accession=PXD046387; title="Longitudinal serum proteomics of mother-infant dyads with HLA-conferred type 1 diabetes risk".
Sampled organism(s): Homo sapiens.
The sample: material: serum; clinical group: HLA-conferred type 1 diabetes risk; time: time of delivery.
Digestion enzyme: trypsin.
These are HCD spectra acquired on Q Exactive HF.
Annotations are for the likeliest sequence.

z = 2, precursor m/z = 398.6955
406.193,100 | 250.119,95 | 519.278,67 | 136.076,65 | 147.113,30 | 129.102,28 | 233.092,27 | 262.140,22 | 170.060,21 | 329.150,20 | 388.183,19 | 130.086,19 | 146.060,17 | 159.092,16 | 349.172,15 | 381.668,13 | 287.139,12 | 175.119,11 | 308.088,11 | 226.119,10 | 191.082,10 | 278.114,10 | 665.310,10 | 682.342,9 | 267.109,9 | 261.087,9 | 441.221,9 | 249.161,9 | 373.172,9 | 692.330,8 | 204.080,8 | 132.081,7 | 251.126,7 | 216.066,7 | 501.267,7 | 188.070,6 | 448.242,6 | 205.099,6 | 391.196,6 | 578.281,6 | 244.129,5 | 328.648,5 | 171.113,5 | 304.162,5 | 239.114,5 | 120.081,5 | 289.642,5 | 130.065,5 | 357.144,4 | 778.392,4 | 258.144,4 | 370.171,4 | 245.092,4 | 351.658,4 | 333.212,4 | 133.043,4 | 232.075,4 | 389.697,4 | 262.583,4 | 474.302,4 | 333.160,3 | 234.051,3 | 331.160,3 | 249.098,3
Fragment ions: 129.102 = y1-H2O, 130.086 = y1-NH3, 136.076 = imm. Y, 147.113 = y1, 171.113 = int. IG, 244.129 = y2-H2O, 250.119 = a2, 258.144 = int. IGS, 261.087 = b2-NH3, 262.140 = y2, 278.114 = b2, 331.160 = y3-H2O, 333.160 = y6-NH3++, 349.172 = y3, 373.172 = int. IGSD, 388.183 = y4-H2O, 391.196 = b3, 406.193 = y4, 501.267 = y5-H2O, 519.278 = y5, 665.310 = y6-NH3, 682.342 = y6
Putative IDs:
  NYIGSDK, 0.99
Calculated mass: 795.3763 Da | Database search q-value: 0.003 | Observed mass: 795.376 Da | Specificity: one end was not made by the enzyme